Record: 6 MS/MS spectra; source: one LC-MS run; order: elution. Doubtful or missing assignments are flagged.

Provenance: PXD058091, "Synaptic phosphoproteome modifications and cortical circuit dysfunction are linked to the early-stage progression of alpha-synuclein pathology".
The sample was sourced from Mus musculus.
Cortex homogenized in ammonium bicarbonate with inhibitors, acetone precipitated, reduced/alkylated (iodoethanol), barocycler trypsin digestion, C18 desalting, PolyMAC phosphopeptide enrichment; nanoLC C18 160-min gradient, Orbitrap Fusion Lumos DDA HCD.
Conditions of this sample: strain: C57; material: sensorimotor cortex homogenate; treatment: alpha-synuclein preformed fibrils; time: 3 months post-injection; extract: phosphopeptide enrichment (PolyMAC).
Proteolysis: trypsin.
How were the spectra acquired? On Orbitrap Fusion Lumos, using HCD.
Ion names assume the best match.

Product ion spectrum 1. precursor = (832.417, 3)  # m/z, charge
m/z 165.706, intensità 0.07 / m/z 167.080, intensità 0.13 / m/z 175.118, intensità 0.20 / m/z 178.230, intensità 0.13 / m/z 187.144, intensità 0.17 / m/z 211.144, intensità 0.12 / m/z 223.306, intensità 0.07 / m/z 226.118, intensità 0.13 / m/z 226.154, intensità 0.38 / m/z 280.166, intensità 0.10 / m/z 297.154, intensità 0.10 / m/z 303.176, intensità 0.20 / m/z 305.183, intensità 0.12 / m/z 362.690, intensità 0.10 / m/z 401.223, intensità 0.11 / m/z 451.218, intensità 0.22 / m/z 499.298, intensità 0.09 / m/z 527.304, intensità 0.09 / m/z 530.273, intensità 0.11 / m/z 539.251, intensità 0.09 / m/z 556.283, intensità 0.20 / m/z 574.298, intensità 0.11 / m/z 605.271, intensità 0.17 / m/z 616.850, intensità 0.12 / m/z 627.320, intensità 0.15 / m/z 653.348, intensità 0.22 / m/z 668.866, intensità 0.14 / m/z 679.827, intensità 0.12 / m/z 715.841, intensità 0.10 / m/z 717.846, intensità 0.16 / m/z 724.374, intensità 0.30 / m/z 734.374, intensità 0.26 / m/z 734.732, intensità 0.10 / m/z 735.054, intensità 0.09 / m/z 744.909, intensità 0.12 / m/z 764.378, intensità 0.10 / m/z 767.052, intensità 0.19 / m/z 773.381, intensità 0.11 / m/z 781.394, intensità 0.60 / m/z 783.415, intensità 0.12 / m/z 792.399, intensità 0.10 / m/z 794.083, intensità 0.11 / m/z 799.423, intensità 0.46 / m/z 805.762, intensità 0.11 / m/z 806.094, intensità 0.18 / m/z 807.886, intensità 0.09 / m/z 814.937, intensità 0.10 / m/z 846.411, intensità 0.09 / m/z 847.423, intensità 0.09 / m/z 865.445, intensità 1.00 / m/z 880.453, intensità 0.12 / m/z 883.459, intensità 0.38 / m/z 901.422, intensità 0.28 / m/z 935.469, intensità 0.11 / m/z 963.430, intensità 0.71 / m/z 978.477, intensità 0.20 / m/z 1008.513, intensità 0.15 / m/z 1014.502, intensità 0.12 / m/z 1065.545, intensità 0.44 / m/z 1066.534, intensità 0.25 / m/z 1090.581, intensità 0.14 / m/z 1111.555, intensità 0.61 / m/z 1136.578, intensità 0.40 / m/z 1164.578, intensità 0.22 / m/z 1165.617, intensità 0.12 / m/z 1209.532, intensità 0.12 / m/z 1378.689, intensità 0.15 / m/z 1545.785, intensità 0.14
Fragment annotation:
m/z 175.118: y1
m/z 530.273: y6
m/z 627.320: y7
m/z 724.374: y8
m/z 362.690: y8^2
m/z 781.394: y9
m/z 880.453: y10
m/z 1008.513: y12
m/z 1065.545: y13
m/z 1136.578: y14
m/z 1545.785: y19
m/z 527.304: b4
m/z 679.827: b13^2
m/z 807.886: b17^2
m/z 764.378: y9-NH3
m/z 814.937: y20-H2O^2
m/z 935.469: y23-H3PO4^2
m/z 653.348: b6-H3PO4
m/z 574.298: b12-H3PO4^2
m/z 1111.555: b26-H3PO4^2
m/z 799.423: prec-H3PO4^3
m/z 226.118: int(PAG)
m/z 297.154: int(PAGA)
Candidates, best first:
  VRRN[+0.9840]GS[+79.9663]PTPAGALAGGAVGPPGGPGSR selected as M+1, strong

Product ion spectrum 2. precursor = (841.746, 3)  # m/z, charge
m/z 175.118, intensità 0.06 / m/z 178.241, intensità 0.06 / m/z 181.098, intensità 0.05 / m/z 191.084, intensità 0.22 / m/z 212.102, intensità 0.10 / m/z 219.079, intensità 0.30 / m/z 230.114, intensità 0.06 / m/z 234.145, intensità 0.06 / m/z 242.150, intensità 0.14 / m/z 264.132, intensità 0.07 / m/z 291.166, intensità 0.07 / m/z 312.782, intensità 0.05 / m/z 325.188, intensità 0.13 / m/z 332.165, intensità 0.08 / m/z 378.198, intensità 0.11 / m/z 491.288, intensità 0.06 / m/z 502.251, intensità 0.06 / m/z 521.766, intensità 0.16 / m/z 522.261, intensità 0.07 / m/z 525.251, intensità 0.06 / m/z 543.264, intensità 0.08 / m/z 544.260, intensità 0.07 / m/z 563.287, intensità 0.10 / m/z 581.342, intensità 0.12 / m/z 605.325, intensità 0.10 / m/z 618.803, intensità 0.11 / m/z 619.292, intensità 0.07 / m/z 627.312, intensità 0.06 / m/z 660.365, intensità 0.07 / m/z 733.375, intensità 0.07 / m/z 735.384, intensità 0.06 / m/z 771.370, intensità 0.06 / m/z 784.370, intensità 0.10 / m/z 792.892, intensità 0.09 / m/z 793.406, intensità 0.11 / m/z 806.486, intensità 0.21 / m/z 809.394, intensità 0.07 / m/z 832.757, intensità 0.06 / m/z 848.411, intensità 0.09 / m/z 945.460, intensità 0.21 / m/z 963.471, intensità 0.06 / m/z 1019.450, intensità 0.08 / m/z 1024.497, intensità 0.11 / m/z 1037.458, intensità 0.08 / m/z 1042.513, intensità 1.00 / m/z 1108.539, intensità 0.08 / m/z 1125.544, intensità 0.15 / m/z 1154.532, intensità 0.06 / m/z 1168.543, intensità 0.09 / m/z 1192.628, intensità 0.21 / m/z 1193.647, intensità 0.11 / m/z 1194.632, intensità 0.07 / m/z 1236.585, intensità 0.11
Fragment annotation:
m/z 234.145: y2
m/z 291.166: y3
m/z 378.198: y4
m/z 491.288: y5
m/z 605.325: y6
m/z 733.375: y7
m/z 848.411: y8
m/z 945.460: y9
m/z 1042.513: y10
m/z 521.766: y10^2
m/z 1024.497: y10-H2O
m/z 1125.544: y11-H2O
m/z 627.312: y12-H2O^2
m/z 792.892: y15-H2O^2
m/z 1108.539: b21-NH3^2
m/z 191.084: int(SM-CO)
m/z 212.102: int(QT-H2O)
m/z 219.079: int(SM)
m/z 230.114: int(QT)
m/z 242.150: int(LQ)
m/z 332.165: int(SML)
Candidates, best first:
  SGSTSPYLKSMLQTPPDQNLSGSK, strong

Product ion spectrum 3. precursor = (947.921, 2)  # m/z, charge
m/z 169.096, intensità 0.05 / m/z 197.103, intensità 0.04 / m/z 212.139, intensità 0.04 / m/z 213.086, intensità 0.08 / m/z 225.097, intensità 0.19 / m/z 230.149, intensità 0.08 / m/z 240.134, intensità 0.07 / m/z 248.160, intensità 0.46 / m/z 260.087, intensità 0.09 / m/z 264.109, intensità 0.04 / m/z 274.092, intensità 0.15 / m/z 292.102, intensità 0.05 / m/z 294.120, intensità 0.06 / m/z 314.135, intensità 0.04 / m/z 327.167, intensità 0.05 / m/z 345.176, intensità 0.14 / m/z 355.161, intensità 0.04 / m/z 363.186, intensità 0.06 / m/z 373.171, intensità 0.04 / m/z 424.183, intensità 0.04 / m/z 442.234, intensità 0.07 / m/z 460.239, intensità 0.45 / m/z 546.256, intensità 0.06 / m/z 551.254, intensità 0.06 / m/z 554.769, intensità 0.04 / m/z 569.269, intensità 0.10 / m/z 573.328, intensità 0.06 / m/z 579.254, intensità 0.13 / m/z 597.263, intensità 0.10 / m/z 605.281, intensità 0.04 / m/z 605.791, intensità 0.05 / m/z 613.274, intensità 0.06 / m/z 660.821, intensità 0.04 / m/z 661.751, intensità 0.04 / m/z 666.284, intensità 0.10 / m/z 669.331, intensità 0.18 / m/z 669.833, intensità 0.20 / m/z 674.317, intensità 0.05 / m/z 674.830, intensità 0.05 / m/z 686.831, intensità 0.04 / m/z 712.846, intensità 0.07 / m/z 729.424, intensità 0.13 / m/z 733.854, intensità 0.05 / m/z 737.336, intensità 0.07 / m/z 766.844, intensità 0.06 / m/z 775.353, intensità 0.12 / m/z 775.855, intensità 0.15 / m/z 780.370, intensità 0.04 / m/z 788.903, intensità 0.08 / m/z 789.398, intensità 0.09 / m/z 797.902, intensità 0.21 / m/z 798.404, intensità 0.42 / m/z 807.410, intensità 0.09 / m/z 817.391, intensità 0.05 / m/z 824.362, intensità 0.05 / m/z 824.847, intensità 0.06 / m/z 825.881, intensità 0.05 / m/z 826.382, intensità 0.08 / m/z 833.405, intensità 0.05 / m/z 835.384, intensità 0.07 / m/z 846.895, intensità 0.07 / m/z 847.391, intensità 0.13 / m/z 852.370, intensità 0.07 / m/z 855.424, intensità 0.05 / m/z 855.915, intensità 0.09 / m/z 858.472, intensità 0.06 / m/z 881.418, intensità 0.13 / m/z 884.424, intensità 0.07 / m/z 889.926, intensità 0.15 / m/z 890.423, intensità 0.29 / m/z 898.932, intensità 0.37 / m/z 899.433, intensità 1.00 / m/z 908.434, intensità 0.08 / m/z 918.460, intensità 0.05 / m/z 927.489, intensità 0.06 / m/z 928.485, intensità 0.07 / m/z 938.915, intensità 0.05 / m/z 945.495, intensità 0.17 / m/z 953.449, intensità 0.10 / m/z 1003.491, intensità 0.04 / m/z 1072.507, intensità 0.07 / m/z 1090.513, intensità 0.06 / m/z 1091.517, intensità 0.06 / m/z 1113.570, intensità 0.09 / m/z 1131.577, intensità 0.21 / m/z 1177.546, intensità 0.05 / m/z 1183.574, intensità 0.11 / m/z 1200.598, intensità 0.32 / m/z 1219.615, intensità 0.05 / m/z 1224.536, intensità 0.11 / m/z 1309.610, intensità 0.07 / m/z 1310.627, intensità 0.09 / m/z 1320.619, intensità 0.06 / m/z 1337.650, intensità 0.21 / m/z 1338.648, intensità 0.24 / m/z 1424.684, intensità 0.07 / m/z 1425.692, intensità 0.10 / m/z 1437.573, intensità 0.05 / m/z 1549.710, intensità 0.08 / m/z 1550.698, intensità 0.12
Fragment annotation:
m/z 248.160: y2
m/z 363.186: y3
m/z 460.239: y4
m/z 573.328: y5
m/z 729.424: y6
m/z 858.472: y7
m/z 945.495: y8
m/z 1131.577: y9
m/z 661.751: b11^2
m/z 230.149: y2-H2O
m/z 345.176: y3-H2O
m/z 442.234: y4-H2O
m/z 927.489: y8-H2O
m/z 928.485: y8-NH3
m/z 1113.570: y9-H2O
m/z 1200.598: y10-H2O
m/z 1337.650: y11-H2O
m/z 1338.648: y11-NH3
m/z 669.331: y11-H2O^2
m/z 669.833: y11-NH3^2
m/z 1424.684: y12-H2O
m/z 1425.692: y12-NH3
m/z 712.846: y12-H2O^2
m/z 797.902: y14-H2O^2
m/z 798.404: y14-NH3^2
m/z 855.424: y15-H2O^2
m/z 855.915: y15-NH3^2
m/z 355.161: b4-H3PO4
m/z 579.254: b6-H3PO4
m/z 666.284: b7-H3PO4
m/z 852.370: b8-H3PO4
m/z 1224.536: b11-H3PO4
m/z 1549.710: b14-H3PO4
m/z 775.353: b14-H3PO4^2
m/z 825.881: b15-H3PO4^2
m/z 898.932: prec-H3PO4^2
m/z 938.915: prec-H2O^2
m/z 197.103: int(SH-CO)
m/z 213.086: int(PD)
m/z 225.097: int(SH)
m/z 314.135: int(PDT)
m/z 373.171: int(N[+0.9840]GLS)
m/z 775.855: b14-H3PO4^2+i
m/z 826.382: b15-H3PO4^2+i
Candidates, best first:
  S[+79.9663]N[+0.9840]GLSHSWSERIPDTK, moderate
  SNGLSHS[+79.9663]WSERIPDTK selected as M+1, very weak

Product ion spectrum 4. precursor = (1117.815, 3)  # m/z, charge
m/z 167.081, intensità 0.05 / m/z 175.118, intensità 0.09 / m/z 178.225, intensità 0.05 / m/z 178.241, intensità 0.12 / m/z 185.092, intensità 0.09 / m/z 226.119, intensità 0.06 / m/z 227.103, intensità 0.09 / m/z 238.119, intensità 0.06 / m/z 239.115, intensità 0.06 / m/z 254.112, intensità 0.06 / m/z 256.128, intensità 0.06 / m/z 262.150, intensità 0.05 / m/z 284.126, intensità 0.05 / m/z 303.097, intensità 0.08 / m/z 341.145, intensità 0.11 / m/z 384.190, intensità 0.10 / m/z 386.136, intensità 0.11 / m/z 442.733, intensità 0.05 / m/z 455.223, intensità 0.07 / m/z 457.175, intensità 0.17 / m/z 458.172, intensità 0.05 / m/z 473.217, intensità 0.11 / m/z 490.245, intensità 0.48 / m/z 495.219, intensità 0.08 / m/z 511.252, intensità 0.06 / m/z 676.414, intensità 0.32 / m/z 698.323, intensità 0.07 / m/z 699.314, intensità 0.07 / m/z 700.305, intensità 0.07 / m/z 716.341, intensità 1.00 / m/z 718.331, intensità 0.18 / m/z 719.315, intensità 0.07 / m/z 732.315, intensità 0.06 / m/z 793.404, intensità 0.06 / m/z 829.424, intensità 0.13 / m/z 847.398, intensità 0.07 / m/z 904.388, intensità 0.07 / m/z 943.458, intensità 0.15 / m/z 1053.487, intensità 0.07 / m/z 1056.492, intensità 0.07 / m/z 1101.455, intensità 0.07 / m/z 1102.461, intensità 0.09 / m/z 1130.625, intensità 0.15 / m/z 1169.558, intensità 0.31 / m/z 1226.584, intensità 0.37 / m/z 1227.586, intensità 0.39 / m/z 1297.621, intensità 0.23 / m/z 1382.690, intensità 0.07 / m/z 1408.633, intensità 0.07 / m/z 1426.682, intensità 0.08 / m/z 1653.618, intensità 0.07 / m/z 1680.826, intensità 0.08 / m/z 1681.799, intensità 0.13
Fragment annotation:
m/z 175.118: y1
m/z 262.150: y2
m/z 490.245: y4
m/z 716.341: y6
m/z 829.424: y7
m/z 943.458: y8
m/z 1169.558: y10
m/z 1226.584: y11
m/z 1297.621: y12
m/z 473.217: y4-NH3
m/z 698.323: y6-H2O
m/z 699.314: y6-NH3
m/z 167.081: int(PS-H2O)
m/z 185.092: int(PS)
m/z 226.119: int(AGP)
m/z 227.103: int(PE)
m/z 238.119: int(ASP-H2O)
m/z 256.128: int(ASP)
m/z 284.126: int(GPE)
m/z 341.145: int(PEN)
m/z 1227.586: y11+i
Candidates, best first:
  M[+15.9949]ETAKDGEQS[+79.9663]PSEASPLAQAGPENIPEPMSR selected as M+1, very weak
  M[+15.9949]ET[+79.9663]AKDGEQSPSEASPLAQ[+0.9840]AGPENIPEPMSR, very weak
  M[+15.9949]ETAKDGEQSPSEAS[+79.9663]PLAQAGPENIPEPMSR selected as M+1, very weak
  M[+15.9949]ET[+79.9663]AKDGEQ[+0.9840]SPSEASPLAQAGPENIPEPMSR, very weak

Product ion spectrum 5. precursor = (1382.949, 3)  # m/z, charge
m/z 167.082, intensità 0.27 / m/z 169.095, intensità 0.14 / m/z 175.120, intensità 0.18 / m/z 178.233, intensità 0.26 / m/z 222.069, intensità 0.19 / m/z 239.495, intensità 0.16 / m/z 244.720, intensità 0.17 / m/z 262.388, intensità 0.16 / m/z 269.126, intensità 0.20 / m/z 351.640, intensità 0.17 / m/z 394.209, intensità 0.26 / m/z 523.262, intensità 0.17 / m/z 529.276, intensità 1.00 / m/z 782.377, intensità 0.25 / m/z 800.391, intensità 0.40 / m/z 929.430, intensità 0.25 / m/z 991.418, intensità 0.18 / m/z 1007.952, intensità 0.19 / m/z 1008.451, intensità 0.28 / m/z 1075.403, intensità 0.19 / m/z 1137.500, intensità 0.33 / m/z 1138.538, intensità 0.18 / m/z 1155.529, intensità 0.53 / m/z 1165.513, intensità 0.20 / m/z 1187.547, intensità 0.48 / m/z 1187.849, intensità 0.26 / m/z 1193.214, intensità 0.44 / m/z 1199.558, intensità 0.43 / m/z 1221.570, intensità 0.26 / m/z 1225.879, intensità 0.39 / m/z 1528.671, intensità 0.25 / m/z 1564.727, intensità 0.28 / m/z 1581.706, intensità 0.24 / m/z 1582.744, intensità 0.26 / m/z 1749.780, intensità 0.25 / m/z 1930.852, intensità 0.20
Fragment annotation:
m/z 175.120: y1
m/z 529.276: y4
m/z 800.391: y7
m/z 929.430: y8
m/z 1155.529: y10
m/z 1930.852: y17
m/z 1749.780: y32^2
m/z 782.377: y7-H2O
m/z 1137.500: y10-H2O
m/z 1564.727: y14-NH3
m/z 1007.952: y18-NH3^2
m/z 1528.671: y28-NH3^2
m/z 269.126: b3-H2O
m/z 394.209: int(PPAQ)
m/z 1008.451: y18-NH3^2+i
Candidates, best first:
  ASQPS[+79.9663]PPAQEAGYSTLAQSYTPDHPSELPEEPSSPQER selected as M+1, very weak
  ASQPSPPAQEAGYSTLAQSYT[+79.9663]PDHPSELPEEPSSPQER selected as M+1, very weak
  AS[+79.9663]QPSPPAQEAGYSTLAQSYTPDHPSELPEEPSSPQER selected as M+1, very weak
  ASQPSPPAQEAGYSTLAQS[+79.9663]YTPDHPSELPEEPSSPQER selected as M+1, very weak

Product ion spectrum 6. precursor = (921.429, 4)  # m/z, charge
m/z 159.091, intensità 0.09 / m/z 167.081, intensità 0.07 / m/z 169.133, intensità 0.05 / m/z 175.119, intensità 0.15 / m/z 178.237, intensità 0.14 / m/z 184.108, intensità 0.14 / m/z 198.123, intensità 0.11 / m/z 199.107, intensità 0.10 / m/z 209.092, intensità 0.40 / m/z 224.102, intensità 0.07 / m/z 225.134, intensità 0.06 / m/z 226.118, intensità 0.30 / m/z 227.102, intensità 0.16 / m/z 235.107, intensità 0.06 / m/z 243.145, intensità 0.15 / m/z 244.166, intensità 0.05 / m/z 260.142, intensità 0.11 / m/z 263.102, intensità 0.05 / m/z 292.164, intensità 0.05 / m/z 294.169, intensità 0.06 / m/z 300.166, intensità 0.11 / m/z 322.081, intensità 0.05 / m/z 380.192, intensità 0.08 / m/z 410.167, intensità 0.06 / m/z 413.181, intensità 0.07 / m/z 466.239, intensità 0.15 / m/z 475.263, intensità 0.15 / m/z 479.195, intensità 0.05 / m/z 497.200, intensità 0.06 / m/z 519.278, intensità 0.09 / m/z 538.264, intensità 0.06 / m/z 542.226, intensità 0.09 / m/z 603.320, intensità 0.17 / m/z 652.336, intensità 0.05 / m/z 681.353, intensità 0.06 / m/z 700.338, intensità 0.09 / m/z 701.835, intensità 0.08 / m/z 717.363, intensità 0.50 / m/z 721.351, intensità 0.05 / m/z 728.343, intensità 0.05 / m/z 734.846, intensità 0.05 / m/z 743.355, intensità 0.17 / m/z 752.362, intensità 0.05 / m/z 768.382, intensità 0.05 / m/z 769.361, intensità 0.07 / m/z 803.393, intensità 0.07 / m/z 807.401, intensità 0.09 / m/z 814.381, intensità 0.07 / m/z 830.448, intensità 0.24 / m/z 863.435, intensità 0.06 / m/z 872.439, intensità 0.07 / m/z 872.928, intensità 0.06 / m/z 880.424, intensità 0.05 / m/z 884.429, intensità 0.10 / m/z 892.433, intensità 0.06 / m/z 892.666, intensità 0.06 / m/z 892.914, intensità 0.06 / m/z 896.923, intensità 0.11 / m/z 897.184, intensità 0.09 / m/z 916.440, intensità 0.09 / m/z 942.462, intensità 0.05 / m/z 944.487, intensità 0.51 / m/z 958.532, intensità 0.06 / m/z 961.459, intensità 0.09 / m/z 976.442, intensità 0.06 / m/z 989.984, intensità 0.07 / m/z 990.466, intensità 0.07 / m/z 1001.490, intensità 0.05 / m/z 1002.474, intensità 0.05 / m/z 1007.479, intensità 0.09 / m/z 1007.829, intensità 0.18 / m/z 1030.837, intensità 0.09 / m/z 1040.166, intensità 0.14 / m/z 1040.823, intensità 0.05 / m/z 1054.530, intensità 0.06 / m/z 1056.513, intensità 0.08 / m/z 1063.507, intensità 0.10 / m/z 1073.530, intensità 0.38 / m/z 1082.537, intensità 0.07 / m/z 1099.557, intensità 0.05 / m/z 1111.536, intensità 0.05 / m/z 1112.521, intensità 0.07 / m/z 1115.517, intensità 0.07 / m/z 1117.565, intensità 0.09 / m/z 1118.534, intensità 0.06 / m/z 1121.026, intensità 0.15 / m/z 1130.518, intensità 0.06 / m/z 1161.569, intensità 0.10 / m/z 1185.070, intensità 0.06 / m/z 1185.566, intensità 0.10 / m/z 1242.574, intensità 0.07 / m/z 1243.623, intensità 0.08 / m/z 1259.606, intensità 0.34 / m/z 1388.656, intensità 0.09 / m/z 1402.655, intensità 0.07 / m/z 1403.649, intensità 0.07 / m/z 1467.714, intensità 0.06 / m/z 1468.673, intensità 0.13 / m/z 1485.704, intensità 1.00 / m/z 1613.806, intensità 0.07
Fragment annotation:
m/z 175.119: y1
m/z 475.263: y4
m/z 603.320: y5
m/z 717.363: y6
m/z 830.448: y7
m/z 944.487: y8
m/z 1073.530: y9
m/z 1259.606: y10
m/z 1388.656: y11
m/z 1485.704: y12
m/z 743.355: y12^2
m/z 1613.806: y13
m/z 807.401: y13^2
m/z 872.928: y14^2
m/z 916.440: y15^2
m/z 989.984: y16^2
m/z 1063.507: y17^2
m/z 1121.026: y18^2
m/z 1185.070: y19^2
m/z 243.145: b2
m/z 300.166: b3
m/z 700.338: y6-NH3
m/z 1056.513: y9-NH3
m/z 1242.574: y10-NH3
m/z 1467.714: y12-H2O
m/z 1468.673: y12-NH3
m/z 734.846: y12-NH3^2
m/z 1112.521: y18-NH3^2
m/z 225.134: b2-H2O
m/z 226.118: b2-NH3
m/z 380.192: b4-NH3
m/z 466.239: b5-H3PO4
m/z 199.107: int(PE-CO)
m/z 209.092: int(PE-H2O)
m/z 227.102: int(PE)
m/z 235.107: int(FS)
m/z 260.142: int(MK)
m/z 263.102: int(DF)
m/z 322.081: int(GPS[+79.9663])
m/z 410.167: int(DFF)
m/z 413.181: int(PEW)
m/z 497.200: int(DFFS)
m/z 538.264: int(KDFF)
m/z 542.226: int(PEWE)
m/z 159.091: imm. W
m/z 1185.566: y19^2+i
Candidates, best first:
  NKGPS[+79.9663]PVSS[+79.9663]EGIKDFFSMKPEWENLNQSNVR selected as M+1, weak
  NKGPS[+79.9663]PVS[+79.9663]SEGIKDFFSMKPEWENLNQSNVR selected as M+1, weak